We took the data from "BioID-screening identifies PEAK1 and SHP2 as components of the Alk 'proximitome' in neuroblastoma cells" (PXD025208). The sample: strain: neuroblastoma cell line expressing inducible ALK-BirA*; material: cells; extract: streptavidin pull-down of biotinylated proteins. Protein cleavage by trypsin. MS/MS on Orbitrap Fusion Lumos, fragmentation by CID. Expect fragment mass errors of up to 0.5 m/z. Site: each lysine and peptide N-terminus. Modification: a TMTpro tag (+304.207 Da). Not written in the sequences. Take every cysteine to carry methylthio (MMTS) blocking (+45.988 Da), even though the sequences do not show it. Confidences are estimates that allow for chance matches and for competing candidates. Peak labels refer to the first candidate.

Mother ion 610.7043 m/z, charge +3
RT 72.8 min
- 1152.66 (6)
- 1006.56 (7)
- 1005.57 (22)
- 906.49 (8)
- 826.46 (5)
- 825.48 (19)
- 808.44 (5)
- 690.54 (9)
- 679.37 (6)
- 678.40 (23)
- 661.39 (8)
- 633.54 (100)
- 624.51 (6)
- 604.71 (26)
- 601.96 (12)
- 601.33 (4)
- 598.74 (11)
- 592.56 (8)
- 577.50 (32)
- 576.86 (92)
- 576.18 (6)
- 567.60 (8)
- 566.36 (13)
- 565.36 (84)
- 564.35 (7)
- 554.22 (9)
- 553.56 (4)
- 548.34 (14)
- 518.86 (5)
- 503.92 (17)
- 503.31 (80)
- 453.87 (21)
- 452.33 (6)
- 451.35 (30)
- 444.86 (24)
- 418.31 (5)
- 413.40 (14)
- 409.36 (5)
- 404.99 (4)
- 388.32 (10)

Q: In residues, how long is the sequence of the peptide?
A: Number of residues: 12.

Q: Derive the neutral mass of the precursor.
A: 1829.091 Da, calculated as (m/z − 1.00728) × 3.

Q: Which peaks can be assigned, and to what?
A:
451.35  y1
565.36  y2
678.40  y3
825.48  y4
413.40  y4++
418.31  b1
906.49  b7
453.87  b7++
1005.57  b8
503.31  b8++
1152.66  b9
576.86  b9++
633.54  b10++
690.54  b11++
661.39  y3-NH3
808.44  y4-NH3
409.36  b6-H2O++
444.86  b7-H2O++
624.51  b10-H2O++
548.34  a3 or y2-NH3
604.71  precursor-H2O+++
452.33  y1 isotope
566.36  y2 isotope
679.37  y3 isotope
826.46  y4 isotope
1006.56  b8 isotope

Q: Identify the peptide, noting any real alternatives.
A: LGTGTTAVFINK
Confidence in the match: firm, 99%

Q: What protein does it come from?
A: Histone-lysine N-methyltransferase ASH1L (ASH1L, Q9NR48), residues 308 to 319.

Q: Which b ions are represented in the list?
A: b1, b7, b8, b9, b10 and b11.

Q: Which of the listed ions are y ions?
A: y1, y2, y3 and y4.

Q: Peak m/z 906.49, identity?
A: For m/z 906.49, the assignment is b7: the first 7 residues (LGTGTTA), charge 1+.